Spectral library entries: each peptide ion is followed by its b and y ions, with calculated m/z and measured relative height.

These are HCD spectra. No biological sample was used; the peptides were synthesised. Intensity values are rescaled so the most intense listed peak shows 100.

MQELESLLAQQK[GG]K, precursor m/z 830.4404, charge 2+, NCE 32
147.11 33 y1
260.11 100 b2
389.15 87 b3
389.25 58 y2
502.23 24 b4
517.31 28 y3
631.28 9 b5
645.37 30 y4
716.40 98 y5
829.49 82 y6
942.57 29 y7
1029.61 97 y8
1158.65 87 y9
1271.73 39 y10
1400.77 56 y11

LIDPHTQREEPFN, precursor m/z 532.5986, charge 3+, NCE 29
133.06 27 y1
227.18 14 b2
280.13 3 y2
342.20 11 b3
377.18 14 y3
579.27 32 y9²⁺
610.31 19 b10²⁺
627.80 100 y10²⁺
658.83 12 b11²⁺
685.31 19 y11²⁺
732.37 11 b12²⁺
741.85 17 y12²⁺
791.37 2 y6
919.43 4 y7
1020.47 11 y8
1157.53 2 y9

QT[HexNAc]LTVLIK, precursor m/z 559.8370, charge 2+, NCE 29
147.11 42 y1
260.20 33 y2
343.74 12 y6²⁺
373.28 100 y3
472.35 66 y4
573.40 76 y5
686.48 45 y6

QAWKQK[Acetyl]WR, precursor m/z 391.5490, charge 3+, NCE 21
175.12 11 y1
200.10 3 b2
321.67 5 b5²⁺
330.18 10 y4²⁺
361.20 37 y2
394.23 100 y5²⁺
487.27 76 y6²⁺
514.28 2 b4
522.79 27 y7²⁺
531.30 24 y3
642.34 26 b5
659.36 27 y4
787.46 5 y5

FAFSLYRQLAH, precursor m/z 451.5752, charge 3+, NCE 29
156.08 100 y1
219.11 35 b2
227.11 20 y2
340.20 1 y3
394.21 3 y6²⁺
450.76 7 y7²⁺
494.27 22 y8²⁺
567.81 47 y9²⁺
603.32 23 y10²⁺
624.36 2 y5
787.42 5 y6
900.51 3 y7
987.54 5 y8

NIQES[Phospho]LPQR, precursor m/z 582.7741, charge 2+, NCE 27
175.12 31 y1
228.13 62 b2
356.19 25 b3
400.23 100 y3
469.21 28 y7²⁺
513.31 14 y4
680.31 21 y5
809.36 33 y6
937.41 30 y7